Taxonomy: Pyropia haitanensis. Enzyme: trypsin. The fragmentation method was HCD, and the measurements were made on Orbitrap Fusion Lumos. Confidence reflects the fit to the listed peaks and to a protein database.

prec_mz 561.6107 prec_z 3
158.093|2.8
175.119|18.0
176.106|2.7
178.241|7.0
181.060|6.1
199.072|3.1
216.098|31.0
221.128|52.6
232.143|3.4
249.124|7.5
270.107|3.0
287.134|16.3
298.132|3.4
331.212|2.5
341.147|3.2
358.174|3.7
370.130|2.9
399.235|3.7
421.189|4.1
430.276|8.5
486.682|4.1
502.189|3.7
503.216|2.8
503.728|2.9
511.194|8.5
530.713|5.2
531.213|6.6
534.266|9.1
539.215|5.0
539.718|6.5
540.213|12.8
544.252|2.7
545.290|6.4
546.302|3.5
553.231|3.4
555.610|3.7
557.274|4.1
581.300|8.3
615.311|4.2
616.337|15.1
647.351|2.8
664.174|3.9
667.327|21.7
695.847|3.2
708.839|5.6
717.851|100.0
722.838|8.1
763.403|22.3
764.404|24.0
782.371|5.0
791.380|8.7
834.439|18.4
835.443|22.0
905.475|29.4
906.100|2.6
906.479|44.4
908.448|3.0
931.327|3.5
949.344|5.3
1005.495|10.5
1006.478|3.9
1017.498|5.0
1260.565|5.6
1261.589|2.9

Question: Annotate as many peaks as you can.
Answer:
- y1-NH3, 158.093
- y1, 175.119
- a2, 221.128
- b2, 249.124
- y3, 421.189
- y4, 534.266
- prec-H2O+++, 555.610
- y10++, 581.300
- y5, 647.351
- y12++, 667.327
- y13-H2O++, 708.839
- y13++, 717.851
- y14-H2O++, 782.371
- y14++, 791.380
- y8, 908.448
- y9, 1005.495

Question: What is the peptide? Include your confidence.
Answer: TFTGDRPSSSILMDR (99%)